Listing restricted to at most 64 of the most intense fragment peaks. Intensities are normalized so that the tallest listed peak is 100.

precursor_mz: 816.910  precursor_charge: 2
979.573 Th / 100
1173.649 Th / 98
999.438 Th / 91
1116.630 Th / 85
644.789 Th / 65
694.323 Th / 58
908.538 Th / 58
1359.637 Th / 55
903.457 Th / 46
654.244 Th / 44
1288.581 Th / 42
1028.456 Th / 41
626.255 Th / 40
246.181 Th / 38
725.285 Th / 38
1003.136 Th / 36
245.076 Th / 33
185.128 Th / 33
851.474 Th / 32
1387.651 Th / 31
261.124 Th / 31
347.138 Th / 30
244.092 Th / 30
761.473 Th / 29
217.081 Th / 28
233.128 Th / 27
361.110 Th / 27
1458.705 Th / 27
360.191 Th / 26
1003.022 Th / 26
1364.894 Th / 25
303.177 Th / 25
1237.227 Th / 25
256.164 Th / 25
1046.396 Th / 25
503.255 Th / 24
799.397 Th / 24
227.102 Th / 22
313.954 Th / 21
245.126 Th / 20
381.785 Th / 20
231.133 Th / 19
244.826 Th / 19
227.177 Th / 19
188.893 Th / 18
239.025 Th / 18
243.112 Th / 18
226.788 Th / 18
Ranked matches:
  DENTGHAFRPYVVK	99%
PTMs: none; Monoisotopic mass: 1631.8056 Da; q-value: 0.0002; Measured neutral mass: 1631.805 Da; Termini: one end was not made by the enzyme
Fragment annotation: 979.573 = y8, 1173.649 = y10, 1116.630 = y9, 644.789 = b11++, 694.323 = b12++, 908.538 = y7, 1359.637 = a12, 654.244 = b6, 1288.581 = b11, 1028.456 = b9, 626.255 = a6, 246.181 = y2, 725.285 = b7, 245.076 = b2, 1387.651 = b12, 261.124 = internal PY, 244.092 = internal EN, 761.473 = y6, 217.081 = a2, 233.128 = internal PY-CO, 360.191 = internal PYV

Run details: Material from Chlorobaculum tepidum TLS was analysed. Conditions of this sample: material: whole cell lysate; time: 40 hours post incubation. Digestion of the proteins employed trypsin. Dissociation method: HCD.